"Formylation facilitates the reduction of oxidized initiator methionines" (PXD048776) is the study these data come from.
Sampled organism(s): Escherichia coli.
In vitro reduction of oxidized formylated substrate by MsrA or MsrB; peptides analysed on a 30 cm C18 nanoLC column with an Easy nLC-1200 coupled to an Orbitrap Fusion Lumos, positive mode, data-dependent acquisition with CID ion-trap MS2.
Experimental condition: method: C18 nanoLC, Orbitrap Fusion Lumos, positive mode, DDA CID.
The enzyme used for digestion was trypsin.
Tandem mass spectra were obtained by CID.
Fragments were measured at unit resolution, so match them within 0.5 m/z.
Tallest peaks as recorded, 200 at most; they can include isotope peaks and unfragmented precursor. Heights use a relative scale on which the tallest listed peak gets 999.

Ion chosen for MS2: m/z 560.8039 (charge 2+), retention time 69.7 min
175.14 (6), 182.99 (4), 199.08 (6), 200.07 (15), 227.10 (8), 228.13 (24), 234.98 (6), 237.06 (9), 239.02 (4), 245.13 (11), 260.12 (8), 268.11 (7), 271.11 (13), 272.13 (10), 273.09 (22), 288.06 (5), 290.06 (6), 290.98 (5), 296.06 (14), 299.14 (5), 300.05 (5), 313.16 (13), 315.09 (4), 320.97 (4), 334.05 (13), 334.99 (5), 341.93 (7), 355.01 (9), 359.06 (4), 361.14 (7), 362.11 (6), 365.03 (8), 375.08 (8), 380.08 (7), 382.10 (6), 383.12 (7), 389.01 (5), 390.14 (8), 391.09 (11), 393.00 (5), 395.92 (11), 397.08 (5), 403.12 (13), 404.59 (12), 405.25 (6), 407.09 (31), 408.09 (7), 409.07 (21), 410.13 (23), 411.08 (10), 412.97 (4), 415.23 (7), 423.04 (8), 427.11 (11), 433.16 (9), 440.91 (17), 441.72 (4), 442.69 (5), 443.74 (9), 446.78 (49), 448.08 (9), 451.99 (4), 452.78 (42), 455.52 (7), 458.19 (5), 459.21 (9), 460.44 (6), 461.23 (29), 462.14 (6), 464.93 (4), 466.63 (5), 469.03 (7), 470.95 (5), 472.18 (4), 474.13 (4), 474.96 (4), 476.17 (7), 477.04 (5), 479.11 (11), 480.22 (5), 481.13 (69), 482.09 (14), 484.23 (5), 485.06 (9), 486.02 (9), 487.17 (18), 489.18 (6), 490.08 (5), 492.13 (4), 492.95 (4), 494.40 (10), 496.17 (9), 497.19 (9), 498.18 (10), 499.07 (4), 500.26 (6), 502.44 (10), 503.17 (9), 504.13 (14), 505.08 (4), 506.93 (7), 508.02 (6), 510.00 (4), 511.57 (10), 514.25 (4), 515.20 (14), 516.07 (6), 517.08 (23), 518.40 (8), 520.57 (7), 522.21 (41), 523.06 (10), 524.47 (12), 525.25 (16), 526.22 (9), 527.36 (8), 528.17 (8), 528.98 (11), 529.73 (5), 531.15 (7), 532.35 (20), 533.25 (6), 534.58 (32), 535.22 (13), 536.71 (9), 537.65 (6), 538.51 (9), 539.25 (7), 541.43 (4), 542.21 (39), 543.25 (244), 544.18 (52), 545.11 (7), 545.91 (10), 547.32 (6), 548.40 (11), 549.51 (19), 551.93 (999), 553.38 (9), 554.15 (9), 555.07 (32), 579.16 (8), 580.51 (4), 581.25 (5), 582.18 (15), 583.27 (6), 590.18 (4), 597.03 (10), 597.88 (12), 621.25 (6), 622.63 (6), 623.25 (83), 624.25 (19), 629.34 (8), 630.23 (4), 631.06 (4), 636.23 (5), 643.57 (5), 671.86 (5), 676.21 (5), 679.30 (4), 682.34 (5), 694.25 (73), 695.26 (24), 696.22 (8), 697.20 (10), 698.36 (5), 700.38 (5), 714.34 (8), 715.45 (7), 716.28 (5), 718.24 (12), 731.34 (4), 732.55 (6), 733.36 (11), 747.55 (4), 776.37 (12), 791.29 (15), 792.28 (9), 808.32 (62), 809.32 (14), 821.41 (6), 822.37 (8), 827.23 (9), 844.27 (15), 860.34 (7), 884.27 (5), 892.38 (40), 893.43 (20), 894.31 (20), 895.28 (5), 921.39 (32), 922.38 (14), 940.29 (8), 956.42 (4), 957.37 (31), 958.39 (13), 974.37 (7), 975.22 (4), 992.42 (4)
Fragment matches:
- y3+, 407.09
- y4+, 522.21
- y5+, 623.25
- y6+, 694.25
- y7+, 808.32
- y8+, 921.39
- y8++, 461.23
- b4-H2O+, 409.07
- b4-NH3+, 410.13
- b5-NH3+, 481.13
- b9-NH3+, 957.37
- precursor-H2O++, 551.93
- y3+ isotope, 408.09
- b5-NH3+ isotope, 482.09
- y4+ isotope, 523.06
- y5+ isotope, 624.25
- y6+ isotope, 695.26
- y7+ isotope, 809.32
- y8+ isotope, 922.38
- b9-NH3+ isotope, 958.39
What it could be: {"QALNATDFLK": 0.99}
Modified residues: none; Molecular formula: C50H81N13O16; Precursor error: +0.7 ppm; Intensity explained: 46%; Bond coverage: 6 of 9; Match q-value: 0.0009; Protein: Exopolyphosphatase (ppx, P0AFL8); Taxon: Escherichia coli; Observed mass: 1119.593 Da; Residues whose order the peaks leave open: Q1-A2, F8-K10